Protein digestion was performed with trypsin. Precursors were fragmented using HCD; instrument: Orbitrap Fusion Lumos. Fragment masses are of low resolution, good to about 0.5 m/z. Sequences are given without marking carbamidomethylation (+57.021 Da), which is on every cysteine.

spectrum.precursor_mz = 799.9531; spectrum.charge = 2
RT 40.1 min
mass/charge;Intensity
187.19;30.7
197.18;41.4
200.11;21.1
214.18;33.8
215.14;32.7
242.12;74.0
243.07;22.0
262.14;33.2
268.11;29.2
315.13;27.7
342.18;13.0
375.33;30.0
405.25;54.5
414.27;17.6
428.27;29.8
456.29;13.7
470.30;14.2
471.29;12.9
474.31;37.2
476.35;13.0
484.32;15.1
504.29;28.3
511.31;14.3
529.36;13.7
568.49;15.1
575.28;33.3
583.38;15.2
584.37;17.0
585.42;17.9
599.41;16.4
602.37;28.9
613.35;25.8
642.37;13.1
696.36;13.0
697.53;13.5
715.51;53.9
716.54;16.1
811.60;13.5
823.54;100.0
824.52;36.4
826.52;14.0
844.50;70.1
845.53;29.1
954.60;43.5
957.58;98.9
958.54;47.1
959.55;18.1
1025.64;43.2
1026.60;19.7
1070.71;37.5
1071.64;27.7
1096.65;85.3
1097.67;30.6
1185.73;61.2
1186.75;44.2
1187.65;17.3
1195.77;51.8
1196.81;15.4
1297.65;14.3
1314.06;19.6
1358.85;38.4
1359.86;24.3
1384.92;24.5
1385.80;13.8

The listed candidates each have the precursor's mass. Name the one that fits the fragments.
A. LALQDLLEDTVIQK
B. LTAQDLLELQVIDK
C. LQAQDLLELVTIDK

B
Matched b and y ions: 1 for A, 15 for B and 5 for C.

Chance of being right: 99%
Assignments:
* 262.14 = y2
* 375.33 = y3
* 474.31 = y4
* 602.37 = y5
* 715.51 = y6
* 844.50 = y7
* 957.58 = y8
* 1070.71 = y9
* 1185.73 = y10
* 1384.92 = y12
* 414.27 = b4
* 529.36 = b5
* 642.37 = b6
* 456.29 = y4-H2O
* 585.42 = y5-NH3
* 697.53 = y6-H2O
* 826.52 = y7-H2O
* 470.30 = y8-H2O^2
* 197.18 = b2-H2O
* 268.11 = b3-H2O
* 511.31 = b5-H2O
* 187.19 = a2
* 584.37 = y5-H2O or y10-H2O^2
* 716.54 = y6 13C
* 845.53 = y7 13C
* 958.54 = y8 13C
* 1071.64 = y9 13C
* 1186.75 = y10 13C
* 1385.80 = y12 13C